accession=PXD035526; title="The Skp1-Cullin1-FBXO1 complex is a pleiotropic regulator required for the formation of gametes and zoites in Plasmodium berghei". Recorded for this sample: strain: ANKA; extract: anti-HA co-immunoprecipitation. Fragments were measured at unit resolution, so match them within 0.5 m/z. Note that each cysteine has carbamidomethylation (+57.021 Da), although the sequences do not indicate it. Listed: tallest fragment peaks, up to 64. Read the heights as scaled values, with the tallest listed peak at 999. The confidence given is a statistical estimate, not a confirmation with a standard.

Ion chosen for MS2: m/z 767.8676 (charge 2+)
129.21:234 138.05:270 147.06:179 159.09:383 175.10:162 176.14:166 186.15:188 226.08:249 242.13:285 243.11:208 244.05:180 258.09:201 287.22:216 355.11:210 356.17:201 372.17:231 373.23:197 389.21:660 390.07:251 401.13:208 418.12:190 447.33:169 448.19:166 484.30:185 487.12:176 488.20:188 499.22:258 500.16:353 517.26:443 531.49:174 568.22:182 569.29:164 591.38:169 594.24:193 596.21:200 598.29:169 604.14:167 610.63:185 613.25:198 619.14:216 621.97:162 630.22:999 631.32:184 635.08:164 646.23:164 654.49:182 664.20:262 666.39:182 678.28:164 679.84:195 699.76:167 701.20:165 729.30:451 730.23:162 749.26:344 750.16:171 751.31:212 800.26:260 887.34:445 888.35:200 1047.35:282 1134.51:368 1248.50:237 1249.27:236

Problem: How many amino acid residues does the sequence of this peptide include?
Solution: 14 residues in total.

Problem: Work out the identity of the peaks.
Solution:
147.06 → y1
159.09 → b2
258.09 → y2-NH3
287.22 → b3
372.17 → y3-NH3
389.21 → y3
401.13 → b4
488.20 → b5
499.22 → y4-H2O
500.16 → y4-NH3
517.26 → y4
613.25 → y5-NH3
630.22 → y5
631.32 → y5 isotope
729.30 → y6
730.23 → y6 isotope
800.26 → y7
887.34 → y8
888.35 → y8 isotope
1047.35 → y9
1134.51 → y10
1248.50 → y11

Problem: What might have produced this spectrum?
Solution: TGQNSCSAVLQNQK (confidence 99%)

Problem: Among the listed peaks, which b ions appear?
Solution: b2, b3, b4 and b5.

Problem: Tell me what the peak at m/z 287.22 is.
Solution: It is b3 at m/z 287.22: the first 3 residues (TGQ), charge 1+.